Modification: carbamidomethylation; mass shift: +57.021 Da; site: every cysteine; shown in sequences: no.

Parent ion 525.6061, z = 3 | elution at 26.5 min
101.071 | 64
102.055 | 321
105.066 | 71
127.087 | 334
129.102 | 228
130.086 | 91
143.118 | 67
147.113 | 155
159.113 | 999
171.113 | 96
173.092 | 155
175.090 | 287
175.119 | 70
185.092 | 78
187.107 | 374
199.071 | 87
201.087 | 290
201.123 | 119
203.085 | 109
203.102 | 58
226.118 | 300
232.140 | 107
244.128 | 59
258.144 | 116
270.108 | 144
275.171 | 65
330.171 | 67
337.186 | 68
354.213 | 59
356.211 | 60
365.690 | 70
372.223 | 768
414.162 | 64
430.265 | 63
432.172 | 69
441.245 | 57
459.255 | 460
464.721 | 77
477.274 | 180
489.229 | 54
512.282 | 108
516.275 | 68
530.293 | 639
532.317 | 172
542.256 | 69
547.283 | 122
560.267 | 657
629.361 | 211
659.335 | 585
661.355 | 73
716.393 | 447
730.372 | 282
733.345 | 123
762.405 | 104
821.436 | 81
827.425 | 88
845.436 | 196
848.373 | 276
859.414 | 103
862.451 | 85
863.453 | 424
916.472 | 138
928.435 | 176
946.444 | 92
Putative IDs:
1. KN[+0.9840]GSTAVAESVASPQK (99%)
Modified residues: deamidation on N2
Molecular formula: C65H111N19O26
Theoretical neutral mass: 1573.7948 Da
Bond coverage: 12 of 15
Protein match: TP53-binding protein 1 (TP53BP1, Q12888)
Taxon: Homo sapiens
Stretches of unproven order: K1-N2, G3-T5
Marked peaks: imm(Q) at 101.071 | imm(E) at 102.055 | y1-H2O at 129.102 | y1-NH3 at 130.086 | internal AV-CO at 143.118 | y1 at 147.113 | internal SV-CO at 159.113 | internal AV at 171.113 | internal TA at 173.092 | internal SP at 185.092 | internal SV at 187.107 | internal AE at 201.087 | b2-H2O at 226.118 | b2 at 244.128 | y2-NH3 at 258.144 | y2 at 275.171 | b7²⁺ at 330.171 | y3-H2O at 354.213 | b8²⁺ at 365.690 | y3 at 372.223 | y4-H2O at 441.245 | y4 at 459.255 | b10-H2O²⁺ at 464.721 | b5 at 489.229 | y5-H2O at 512.282 | y5 at 530.293 | b6-H2O at 542.256 | b6 at 560.267 | y6 at 629.361 | b7 at 659.335 | y7 at 716.393 | b8 at 730.372 | y8-H2O at 827.425 | y8 at 845.436 | b9 at 859.414 | y9 at 916.472 | b10-H2O at 928.435 | b10 at 946.444

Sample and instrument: Source organism: Homo sapiens. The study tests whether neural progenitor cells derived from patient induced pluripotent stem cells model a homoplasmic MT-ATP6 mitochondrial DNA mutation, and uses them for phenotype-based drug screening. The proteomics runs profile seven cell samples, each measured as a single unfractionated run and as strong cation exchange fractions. Cell proteome digests analysed on a Q Exactive Plus, either as one unfractionated run or after strong cation exchange (SCX) peptide fractionation. Conditions of this sample: method: strong cation exchange fractionation; extract: strong cation exchange peptide fraction; fraction: SCX fraction 3. Peptides were produced with trypsin as the protease. Fragmentation was done with HCD.